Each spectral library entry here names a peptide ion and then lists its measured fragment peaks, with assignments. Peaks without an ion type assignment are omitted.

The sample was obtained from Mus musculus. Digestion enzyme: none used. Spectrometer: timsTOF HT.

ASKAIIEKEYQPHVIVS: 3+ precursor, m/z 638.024
Mz:318.20 | ab:348 | assignment:y3
Mz:334.19 | ab:163 | assignment:int PHV
Mz:471.29 | ab:311 | assignment:b5
Mz:485.78 | ab:219 | assignment:b9^2+
Mz:584.38 | ab:339 | assignment:b6
Mz:591.82 | ab:183 | assignment:y10-17^2+
Mz:631.34 | ab:169 | assignment:b11^2+
Mz:632.02 | ab:389 | assignment:parent-18^3+
Mz:651.38 | ab:688 | assignment:y6
Mz:679.87 | ab:200 | assignment:b12^2+
Mz:713.42 | ab:224 | assignment:b7
Mz:721.38 | ab:166 | assignment:y12^2+
Mz:748.40 | ab:482 | assignment:b13^2+
Mz:762.42 | ab:138 | assignment:y7-17
Mz:797.94 | ab:999 | assignment:b14^2+
Mz:854.48 | ab:849 | assignment:b15^2+
Match confidence: firm, 99%

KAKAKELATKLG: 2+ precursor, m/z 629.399
Mz:317.22 | ab:48 | assignment:y3
Mz:328.23 | ab:72 | assignment:b3
Mz:399.27 | ab:96 | assignment:b4
Mz:415.22 | ab:59 | assignment:int ELAT
Mz:462.29 | ab:42 | assignment:b9-18^2+
Mz:462.78 | ab:53 | assignment:b9-17^2+
Mz:471.29 | ab:238 | assignment:b9^2+
Mz:489.31 | ab:42 | assignment:y5
Mz:526.33 | ab:148 | assignment:b10-18^2+
Mz:526.83 | ab:214 | assignment:b10-17^2+
Mz:527.36 | ab:51 | assignment:b5
Mz:535.34 | ab:762 | assignment:b10^2+
Mz:565.36 | ab:63 | assignment:y11^2+
Mz:565.86 | ab:85 | assignment:y11^2+ M+1
Mz:582.88 | ab:213 | assignment:b11-18^2+
Mz:583.38 | ab:299 | assignment:b11-17^2+
Mz:591.88 | ab:999 | assignment:b11^2+
Mz:602.38 | ab:57 | assignment:y6
Mz:620.39 | ab:135 | assignment:parent-18^2+
Mz:620.89 | ab:158 | assignment:parent-17^2+
Mz:638.40 | ab:66 | assignment:b6-18
Mz:840.54 | ab:84 | assignment:b8
Mz:923.56 | ab:46 | assignment:b9-18
Mz:930.56 | ab:109 | assignment:y9
Mz:941.58 | ab:65 | assignment:b9
Mz:1129.70 | ab:45 | assignment:y11
Match confidence: firm, 99%

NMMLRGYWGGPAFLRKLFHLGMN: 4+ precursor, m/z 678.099
Mz:218.09 | ab:96 | assignment:a2
Mz:246.09 | ab:141 | assignment:b2
Mz:321.12 | ab:73 | assignment:y3
Mz:515.29 | ab:331 | assignment:y13^3+
Mz:534.30 | ab:170 | assignment:y14^3+
Mz:546.74 | ab:61 | assignment:b9-17^2+
Mz:555.26 | ab:125 | assignment:b9^2+
Mz:571.27 | ab:94 | assignment:y5
Mz:686.31 | ab:57 | assignment:b6-17
Mz:688.40 | ab:67 | assignment:y11^2+
Mz:703.34 | ab:64 | assignment:b6
Mz:715.40 | ab:88 | assignment:y12-17^2+
Mz:723.90 | ab:72 | assignment:y12^2+
Mz:740.74 | ab:62 | assignment:y19^3+
Mz:763.92 | ab:104 | assignment:y13-17^2+
Mz:772.43 | ab:258 | assignment:y13^2+
Mz:772.94 | ab:334 | assignment:y13^2+ M+1
Mz:778.42 | ab:339 | assignment:y20^3+
Mz:778.75 | ab:683 | assignment:y20^3+ M+1
Mz:800.94 | ab:90 | assignment:y14^2+
Mz:801.44 | ab:122 | assignment:y14^2+ M+1
Mz:820.93 | ab:126 | assignment:y15-17^2+
Mz:822.10 | ab:999 | assignment:y21^3+
Mz:829.46 | ab:719 | assignment:y15^2+
Mz:849.37 | ab:68 | assignment:b7-17
Mz:865.78 | ab:130 | assignment:y22^3+
Mz:866.40 | ab:191 | assignment:b7
Mz:922.49 | ab:63 | assignment:y16^2+
Match confidence: firm, 99%